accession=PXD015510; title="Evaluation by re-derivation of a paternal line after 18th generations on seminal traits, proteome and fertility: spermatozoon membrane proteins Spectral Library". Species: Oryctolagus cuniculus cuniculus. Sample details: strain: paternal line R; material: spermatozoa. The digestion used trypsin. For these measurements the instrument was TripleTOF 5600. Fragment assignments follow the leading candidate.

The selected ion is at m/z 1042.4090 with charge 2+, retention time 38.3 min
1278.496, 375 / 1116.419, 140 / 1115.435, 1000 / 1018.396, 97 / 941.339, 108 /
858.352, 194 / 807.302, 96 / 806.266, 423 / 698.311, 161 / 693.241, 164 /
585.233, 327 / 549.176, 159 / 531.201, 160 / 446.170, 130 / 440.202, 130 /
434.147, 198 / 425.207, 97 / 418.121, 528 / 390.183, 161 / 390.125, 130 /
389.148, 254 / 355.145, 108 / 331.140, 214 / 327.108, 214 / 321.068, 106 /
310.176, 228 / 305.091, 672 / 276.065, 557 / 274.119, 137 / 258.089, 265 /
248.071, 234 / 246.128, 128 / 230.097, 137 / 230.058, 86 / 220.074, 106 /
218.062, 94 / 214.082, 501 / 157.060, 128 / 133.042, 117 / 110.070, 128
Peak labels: y2 +YK at 310.176; y3 +D at 425.207; y4 +C(cam) at 585.233; y5 +L at 698.311; y6 +C(cam) at 858.352; y7 +C(cam) at 1018.396; y8 +P at 1115.435; y9 +Y at 1278.496; b2 +SC(cam) at 248.071; b3 +G at 305.091; b6 +LC(cam)D at 693.241; b2-H2O at 230.058; a2 at 220.074; int C(cam)G at 218.062; int PC(cam)-CO at 230.097; int PC(cam) at 258.089; int C(cam)D at 276.065; int C(cam)C(cam) at 321.068; int LC(cam)D at 389.148; int PC(cam)C(cam) at 418.121; int GLC(cam)D at 446.170; int PC(cam)C(cam)LC(cam)D at 806.266; C(cam) immonium at 133.042
Proposed peptide: SC(cam)GLC(cam)DIYPC(cam)C(cam)LC(cam)DYK (99%)
Monoisotopic mass: 2082.7978 Da | Share of listed intensity explained: 69% | Protein match: Outer dense fiber protein 1 (ODF1, G1TD87) | Species: Oryctolagus cuniculus | Precursor neutral mass: 2082.803 Da | Residues whose order the peaks leave open: S1-C2, L4-D6, Y15-K16